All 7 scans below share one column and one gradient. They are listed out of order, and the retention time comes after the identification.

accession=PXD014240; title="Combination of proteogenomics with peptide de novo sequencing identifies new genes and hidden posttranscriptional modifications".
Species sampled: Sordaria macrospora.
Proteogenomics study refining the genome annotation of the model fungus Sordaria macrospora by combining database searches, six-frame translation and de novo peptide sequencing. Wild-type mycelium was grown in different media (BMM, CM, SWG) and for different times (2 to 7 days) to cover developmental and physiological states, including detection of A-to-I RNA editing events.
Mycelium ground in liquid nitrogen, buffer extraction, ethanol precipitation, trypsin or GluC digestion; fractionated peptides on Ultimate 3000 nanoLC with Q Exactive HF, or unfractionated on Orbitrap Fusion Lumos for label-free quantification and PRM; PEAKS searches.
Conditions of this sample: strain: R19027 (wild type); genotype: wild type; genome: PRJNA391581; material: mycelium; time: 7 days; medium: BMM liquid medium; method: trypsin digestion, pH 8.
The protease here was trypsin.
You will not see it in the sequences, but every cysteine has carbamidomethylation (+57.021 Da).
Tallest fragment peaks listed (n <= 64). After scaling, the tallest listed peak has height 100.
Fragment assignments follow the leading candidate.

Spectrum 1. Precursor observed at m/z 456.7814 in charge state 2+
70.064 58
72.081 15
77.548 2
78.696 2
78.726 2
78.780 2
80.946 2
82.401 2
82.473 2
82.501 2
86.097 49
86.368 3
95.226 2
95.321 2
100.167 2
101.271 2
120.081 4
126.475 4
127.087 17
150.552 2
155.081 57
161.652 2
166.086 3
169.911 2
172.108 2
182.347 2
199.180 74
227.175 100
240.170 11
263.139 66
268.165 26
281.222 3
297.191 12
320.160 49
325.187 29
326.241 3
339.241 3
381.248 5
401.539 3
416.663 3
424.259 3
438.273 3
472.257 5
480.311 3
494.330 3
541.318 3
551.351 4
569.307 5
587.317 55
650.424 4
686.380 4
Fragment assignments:
y1 +F: 166.09
y2 +P: 263.14
y3 +G: 320.16
y6 +PGI: 587.32
y7 +V: 686.38
b2 +LL: 227.18
b3 +V: 326.24
b5 +PG: 480.31
b7 +IG: 650.42
a2: 199.18
PG-CO internal: 127.09
PG internal: 155.08
PGI internal: 268.17
PGIG internal: 325.19
imm(P): 70.06
imm(V): 72.08
imm(L/I): 86.10
imm(F): 120.08
Assignment: LLVPGIGPF
Chance of being right: 0.98
Recorded at 99.7 min

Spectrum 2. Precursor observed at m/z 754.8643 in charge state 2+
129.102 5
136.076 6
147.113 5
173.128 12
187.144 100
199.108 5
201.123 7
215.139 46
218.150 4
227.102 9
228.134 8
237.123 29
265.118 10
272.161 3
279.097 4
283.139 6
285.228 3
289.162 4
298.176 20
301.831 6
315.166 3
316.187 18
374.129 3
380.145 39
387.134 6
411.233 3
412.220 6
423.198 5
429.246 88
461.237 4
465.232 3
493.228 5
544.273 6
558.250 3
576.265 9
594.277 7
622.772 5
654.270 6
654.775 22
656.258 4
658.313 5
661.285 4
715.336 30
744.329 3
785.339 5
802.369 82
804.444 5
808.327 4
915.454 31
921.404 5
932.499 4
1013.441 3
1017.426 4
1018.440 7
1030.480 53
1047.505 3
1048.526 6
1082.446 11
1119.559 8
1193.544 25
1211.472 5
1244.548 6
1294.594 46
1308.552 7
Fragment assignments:
y1 +K: 147.11
y2 +A: 218.15
y4 +PN: 429.25
y5 +D: 544.27
y6 +N: 658.31
y7 +G: 715.34
y8 +S: 802.37
y9 +I: 915.45
y10 +D: 1030.48
y11 +Y: 1193.54
y12 +T: 1294.59
b2 +TI: 215.14
b3 +T: 316.19
b5 +YD: 594.28
y1-H2O: 129.10
y2-NH3: 201.12
y3-NH3: 315.17
y4-H2O: 411.23
y4-NH3: 412.22
y8-NH3: 785.34
b3-H2O: 298.18
b4-H2O: 461.24
b5-H2O: 576.27
a2: 187.14
TY-CO internal: 237.12
TY internal: 265.12
YD internal: 279.10
PNA internal: 283.14
SGND internal: 374.13
TYD internal: 380.15
ITYD internal: 493.23
imm(Y): 136.08
Assignment: TITYDISGNDPNAK
Chance of being right: 0.99
Recorded at 33.1 min

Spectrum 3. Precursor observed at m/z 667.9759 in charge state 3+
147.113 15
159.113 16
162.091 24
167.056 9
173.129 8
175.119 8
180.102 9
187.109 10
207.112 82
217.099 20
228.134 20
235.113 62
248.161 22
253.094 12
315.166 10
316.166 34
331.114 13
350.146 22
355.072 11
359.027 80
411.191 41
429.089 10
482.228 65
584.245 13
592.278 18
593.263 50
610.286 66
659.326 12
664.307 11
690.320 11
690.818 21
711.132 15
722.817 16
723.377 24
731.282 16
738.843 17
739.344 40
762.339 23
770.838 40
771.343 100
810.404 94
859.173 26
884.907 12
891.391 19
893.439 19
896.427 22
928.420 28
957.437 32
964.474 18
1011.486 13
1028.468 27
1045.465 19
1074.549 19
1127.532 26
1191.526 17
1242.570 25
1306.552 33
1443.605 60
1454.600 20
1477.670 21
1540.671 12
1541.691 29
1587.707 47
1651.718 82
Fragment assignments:
y1 +K: 147.11
y2 +T: 248.16
y3 +M(diox): 411.19
y4 +A: 482.23
y5 +Q: 610.29
y6 +L: 723.38
y7 +S: 810.40
y8 +M(ox): 957.44
y9 +A: 1028.47
y10 +Y: 1191.53
y11 +D: 1306.55
y12 +H: 1443.61
y13 +P: 1540.67
y13++: 770.84
b9: 1045.47
b16++: 928.42
y5-H2O: 592.28
y5-NH3: 593.26
y8-CH4SO: 893.44
y9-CH4SO: 964.47
y10-CH4SO: 1127.53
y11-CH4SO: 1242.57
y13-CH4SO++: 738.84
y13-NH3++: 762.34
y14-NH3: 1651.72
b2-H2O: 217.10
b3-H2O: 316.17
a2: 207.11
SV-CO internal: 159.11
SV internal: 187.11
VQ internal: 228.13
HD internal: 253.09
SVQ internal: 315.17
PHD internal: 350.15
PHDYA internal: 584.25
PHDYAM(ox) internal: 731.28
Assignment: FSVQPHDYAM(ox)SLQAM(diox)TK
Chance of being right: 0.90
Recorded at 41.8 min

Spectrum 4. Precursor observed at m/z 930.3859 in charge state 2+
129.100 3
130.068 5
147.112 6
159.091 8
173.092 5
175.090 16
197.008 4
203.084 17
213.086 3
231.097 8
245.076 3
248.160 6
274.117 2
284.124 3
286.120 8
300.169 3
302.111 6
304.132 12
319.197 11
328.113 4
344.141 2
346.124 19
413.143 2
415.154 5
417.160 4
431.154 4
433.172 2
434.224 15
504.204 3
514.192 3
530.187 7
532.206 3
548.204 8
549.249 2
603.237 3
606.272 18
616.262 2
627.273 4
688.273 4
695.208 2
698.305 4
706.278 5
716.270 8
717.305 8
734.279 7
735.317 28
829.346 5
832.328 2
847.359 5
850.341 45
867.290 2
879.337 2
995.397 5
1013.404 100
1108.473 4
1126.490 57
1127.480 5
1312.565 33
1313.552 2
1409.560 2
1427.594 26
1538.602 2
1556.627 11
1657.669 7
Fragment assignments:
y1 +K: 147.11
y2 +T: 248.16
y3 +A: 319.20
y4 +D: 434.22
y5 +D: 549.25
y6 +G: 606.27
y7 +E: 735.32
y8 +D: 850.34
y9 +Y: 1013.40
y10 +L: 1126.49
y11 +W: 1312.57
y12 +D: 1427.59
y13 +E: 1556.63
y14 +T: 1657.67
y14++: 829.35
b2 +MA: 203.08
b3 +T: 304.13
b4 +E: 433.17
b5 +D: 548.20
b6 +W: 734.28
b7 +L: 847.36
y7-H2O: 717.31
y8-H2O: 832.33
y8-NH3++: 417.16
y9-H2O: 995.40
y10-H2O: 1108.47
b3-H2O: 286.12
b5-H2O: 530.19
b6-H2O: 716.27
a2: 175.09
AT internal: 173.09
TE-H2O internal: 213.09
TE internal: 231.10
ED internal: 245.08
DW-CO internal: 274.12
WL internal: 300.17
DW internal: 302.11
TED-H2O internal: 328.11
TED internal: 346.12
EDW-H2O internal: 413.14
EDW internal: 431.15
TEDW internal: 532.21
imm(W): 159.09
Assignment: MATEDWLYDEGDDATK
Chance of being right: 0.99
Recorded at 54.8 min

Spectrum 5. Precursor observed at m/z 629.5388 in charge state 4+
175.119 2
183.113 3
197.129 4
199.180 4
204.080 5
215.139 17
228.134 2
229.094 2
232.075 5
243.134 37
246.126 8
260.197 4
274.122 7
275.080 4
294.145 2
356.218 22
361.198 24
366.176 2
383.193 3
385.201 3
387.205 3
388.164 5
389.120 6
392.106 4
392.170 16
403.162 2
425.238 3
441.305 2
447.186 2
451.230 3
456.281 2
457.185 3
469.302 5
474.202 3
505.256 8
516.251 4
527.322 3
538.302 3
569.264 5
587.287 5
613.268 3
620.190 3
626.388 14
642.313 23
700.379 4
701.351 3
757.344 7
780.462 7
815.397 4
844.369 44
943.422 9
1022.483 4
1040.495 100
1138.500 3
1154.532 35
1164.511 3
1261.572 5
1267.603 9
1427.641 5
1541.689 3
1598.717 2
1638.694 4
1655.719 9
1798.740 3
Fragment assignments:
y3 +GRC: 392.17
y4 +I: 505.26
y5 +H: 642.31
y6 +D: 757.34
y7 +S: 844.37
y9 +PV: 1040.50
y10 +N: 1154.53
y11 +L: 1267.60
y12 +C: 1427.64
y13 +N: 1541.69
y14 +G: 1598.72
y15 +G: 1655.72
b2 +IE: 243.13
b3 +L: 356.22
b4 +L: 469.30
b6 +CA: 700.38
y9-H2O: 1022.48
y10-NH3++: 569.26
y15-NH3: 1638.69
y16-NH3: 1798.74
a2: 215.14
a4: 441.31
PV internal: 197.13
CA-CO internal: 204.08
LN internal: 228.13
GGN internal: 229.09
CA internal: 232.08
LC-CO internal: 246.13
LC internal: 274.12
NC internal: 275.08
DHI internal: 366.18
LLC internal: 387.21
NCL internal: 388.16
CGGN internal: 389.12
CAC internal: 392.11
ELLC internal: 516.25
Assignment: IELLCACGGNCLNPVSDHIGRC
Chance of being right: 0.99
Recorded at 59.6 min

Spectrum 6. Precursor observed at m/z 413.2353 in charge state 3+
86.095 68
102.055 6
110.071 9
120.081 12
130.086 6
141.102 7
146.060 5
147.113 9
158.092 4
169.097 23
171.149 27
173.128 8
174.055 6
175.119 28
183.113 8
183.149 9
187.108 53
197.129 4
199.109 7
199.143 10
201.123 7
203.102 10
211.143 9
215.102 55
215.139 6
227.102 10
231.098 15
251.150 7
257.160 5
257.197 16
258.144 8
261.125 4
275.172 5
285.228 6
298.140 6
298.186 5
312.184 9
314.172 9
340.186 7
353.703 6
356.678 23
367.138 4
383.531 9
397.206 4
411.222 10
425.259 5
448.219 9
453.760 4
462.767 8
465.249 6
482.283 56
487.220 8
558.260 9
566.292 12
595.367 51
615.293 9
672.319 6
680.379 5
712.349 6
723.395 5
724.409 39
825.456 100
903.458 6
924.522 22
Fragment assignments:
y1 +R: 175.12
y3 +LH: 425.26
y4 +G: 482.28
y5 +L: 595.37
y5++: 298.19
y6 +E: 724.41
y7 +T: 825.46
y8 +V: 924.52
y8++: 462.77
b2 +VD: 215.10
b3 +V: 314.17
y1-NH3: 158.09
y6-H2O++: 353.70
y8-H2O++: 453.76
a2: 187.11
VV-CO internal: 171.15
VT-CO internal: 173.13
VT-H2O internal: 183.11
VV internal: 199.14
VT internal: 201.12
TE-CO internal: 203.10
TE internal: 231.10
LH internal: 251.15
imm(L/I): 86.10
imm(E): 102.06
imm(H): 110.07
Assignment: VDVVTELGLHR
Chance of being right: 0.99
Recorded at 47.8 min

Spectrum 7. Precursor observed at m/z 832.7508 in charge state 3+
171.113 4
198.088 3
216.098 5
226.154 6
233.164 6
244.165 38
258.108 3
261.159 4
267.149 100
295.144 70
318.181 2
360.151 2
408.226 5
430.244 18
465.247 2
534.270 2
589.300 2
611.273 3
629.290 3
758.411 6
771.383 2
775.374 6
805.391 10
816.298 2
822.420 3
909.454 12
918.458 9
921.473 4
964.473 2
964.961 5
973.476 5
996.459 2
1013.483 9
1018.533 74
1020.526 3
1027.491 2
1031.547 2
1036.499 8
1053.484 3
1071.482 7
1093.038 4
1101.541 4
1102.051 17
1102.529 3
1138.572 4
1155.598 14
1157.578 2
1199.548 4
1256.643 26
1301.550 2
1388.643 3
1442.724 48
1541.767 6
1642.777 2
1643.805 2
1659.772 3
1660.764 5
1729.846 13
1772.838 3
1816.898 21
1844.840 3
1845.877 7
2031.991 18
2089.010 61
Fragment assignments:
y2 +PK: 244.17
y3 +W: 430.24
y6 +SLQ: 758.41
y7 +Y: 921.47
y8 +P: 1018.53
y9 +H: 1155.60
y10 +T: 1256.64
y11 +W: 1442.72
y12 +V: 1541.77
y14 +ST: 1729.85
y15 +S: 1816.90
y17 +SQ: 2031.99
y18 +G: 2089.01
y19++ +L: 1101.54
b2 +FF: 295.14
b3 +L: 408.23
b4 +G: 465.25
y2-H2O: 226.15
y9-NH3: 1138.57
y16-NH3++: 964.47
y19-NH3++: 1093.04
b5-H2O: 534.27
b10-H2O: 1036.50
a2: 267.15
LG internal: 171.11
SQ-H2O internal: 198.09
SQ internal: 216.10
FL-CO internal: 233.16
FL internal: 261.16
FLG internal: 318.18
GSQS internal: 360.15
PYSLQ internal: 589.30
PYSLQW internal: 775.37
Assignment: FFLGSQSSTVWTHPYSLQWPK
Chance of being right: 0.99
Recorded at 77.9 min